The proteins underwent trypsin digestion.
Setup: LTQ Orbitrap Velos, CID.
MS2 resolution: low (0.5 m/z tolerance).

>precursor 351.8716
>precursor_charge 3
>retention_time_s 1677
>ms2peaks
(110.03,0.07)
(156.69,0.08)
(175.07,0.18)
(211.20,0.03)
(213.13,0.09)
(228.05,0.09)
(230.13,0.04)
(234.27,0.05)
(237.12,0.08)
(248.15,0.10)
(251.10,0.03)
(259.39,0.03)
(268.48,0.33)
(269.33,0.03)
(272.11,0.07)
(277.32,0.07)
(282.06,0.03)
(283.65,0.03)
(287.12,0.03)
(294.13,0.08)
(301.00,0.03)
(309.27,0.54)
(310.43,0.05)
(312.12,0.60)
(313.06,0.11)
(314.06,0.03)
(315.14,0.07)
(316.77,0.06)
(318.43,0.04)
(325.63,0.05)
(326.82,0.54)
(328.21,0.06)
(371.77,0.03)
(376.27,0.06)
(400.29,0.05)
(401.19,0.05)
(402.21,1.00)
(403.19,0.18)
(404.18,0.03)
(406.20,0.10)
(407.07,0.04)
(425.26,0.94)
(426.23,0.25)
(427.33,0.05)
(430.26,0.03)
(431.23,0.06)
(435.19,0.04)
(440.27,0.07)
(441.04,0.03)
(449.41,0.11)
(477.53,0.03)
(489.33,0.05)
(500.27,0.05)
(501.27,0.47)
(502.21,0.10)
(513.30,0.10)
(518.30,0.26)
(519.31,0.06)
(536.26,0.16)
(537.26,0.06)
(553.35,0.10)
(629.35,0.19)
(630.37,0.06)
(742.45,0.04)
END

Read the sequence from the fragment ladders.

With m/z 351.8716 and charge 3+, the precursor has a neutral mass of 1052.593 Da.

y series | from C-terminus | start H2O + H+ (19.018):
y1 175.07: +156.05 = R
y2 312.12: +137.05 = H
y3 425.26: +113.14 = L/I
y4 553.35: +128.09 = Q
Step from the final y ion to the whole peptide (MH+): 500.25 = maybe D + R, after taking off the terminal +229.16; order not shown

b series from the N-terminal end, starting value H+ (1.007):
b1 287.12: +286.11 = G with the terminal +229.16
b2 402.21: +115.09 = D
b3 501.27: +99.06 = V
b4 629.35: +128.08 = Q
b5 742.45: +113.10 = L/I
How far from the last b ion to MH+ minus water? 293.14 = maybe H + R; order not shown

For the matched peptide, [+229.1629]-GDVQLHR, the calculated mass is 1052.593 Da. These steps cannot tell L from I.

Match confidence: 0.99
Fragment ions:
imm H 110.03
y2^2 156.69
y1 175.07
y3^2 213.13
y4^2 277.32
b1 287.12
y2-18 294.13
y2 312.12
b4^2 315.14
y5^2 326.82
b2 402.21
b2 13C 403.19
y3 425.26
y3 13C 426.23
b6^2 440.27
b3 501.27
b3 13C 502.21
y4-17 536.26
y4-17 13C 537.26
y4 553.35
b4 629.35
b4 13C 630.37
b5 742.45